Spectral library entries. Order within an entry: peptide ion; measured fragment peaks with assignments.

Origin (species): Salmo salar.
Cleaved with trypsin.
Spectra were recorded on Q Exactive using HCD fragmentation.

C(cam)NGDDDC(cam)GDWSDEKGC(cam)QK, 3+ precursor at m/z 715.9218
[116.02,217];
[127.05,109];
[129.10,516] "y1-H2O";
[130.07,237];
[130.09,140] "y1-NH3";
[133.04,999] "a1";
[139.05,153];
[144.01,107];
[147.11,171] "y1";
[156.08,145];
[159.09,978] "imm W";
[178.06,156];
[184.07,209];
[203.07,95] "SD internal";
[213.03,166];
[230.06,573];
[258.05,448] "b2-NH3";
[258.15,108] "y2-NH3";
[275.08,321] "b2";
[315.08,148] "b3-NH3";
[332.10,105] "b3";
[333.09,269] "DC(cam)G internal";
[366.18,108] "y6-H2O++";
[430.10,180] "b4-NH3";
[435.20,112] "y3";
[476.21,142] "y8++";
[492.22,543] "y4";
[545.13,95] "b5-NH3";
[569.25,315] "y9++";
[620.32,198] "y5";
[655.28,179] "y11++";
[710.25,128] "precursor-NH3+++";
[735.29,171] "y12++";
[749.37,214] "y6";
[850.31,163] "y14++";
[864.39,215] "y7";
[865.38,121];
[936.34,181] "y16++";
[951.42,326] "y8";
[1137.50,223] "y9"
Assignment confidence: 0.99